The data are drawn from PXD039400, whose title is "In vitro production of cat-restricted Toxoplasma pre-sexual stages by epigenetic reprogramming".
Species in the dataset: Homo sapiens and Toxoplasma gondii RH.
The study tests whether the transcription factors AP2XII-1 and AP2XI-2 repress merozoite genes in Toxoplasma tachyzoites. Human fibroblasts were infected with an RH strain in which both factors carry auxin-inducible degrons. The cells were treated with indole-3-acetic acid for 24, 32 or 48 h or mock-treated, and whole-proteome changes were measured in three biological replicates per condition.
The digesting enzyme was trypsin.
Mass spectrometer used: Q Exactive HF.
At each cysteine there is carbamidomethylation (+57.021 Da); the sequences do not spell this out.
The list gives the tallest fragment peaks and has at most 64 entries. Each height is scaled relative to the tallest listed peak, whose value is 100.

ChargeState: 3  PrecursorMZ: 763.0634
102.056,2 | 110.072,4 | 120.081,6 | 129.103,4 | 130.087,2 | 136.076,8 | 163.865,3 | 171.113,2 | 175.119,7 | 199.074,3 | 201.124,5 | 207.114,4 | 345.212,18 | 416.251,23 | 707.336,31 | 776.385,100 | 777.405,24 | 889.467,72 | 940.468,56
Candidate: (ac)-AMKYVAAYLM(ox)VVLSGTDAPTK (probable, 90%)
Elemental formula: C103H167N23O31S2; Backbone bonds with an ion: 6 of 20; Residues the ladder does not order: A1-A7, L9-V12, S14-D17, P19-K21
Explained peaks: 776.385 is y8, 889.467 is y9, 940.468 is b8, 777.405 is b7, 416.251 is y4, 345.212 is y3, 136.076 is immonium Y, 201.124 is int LS, 129.103 is y1-H2O, 171.113 is int VA, 130.087 is y1-NH3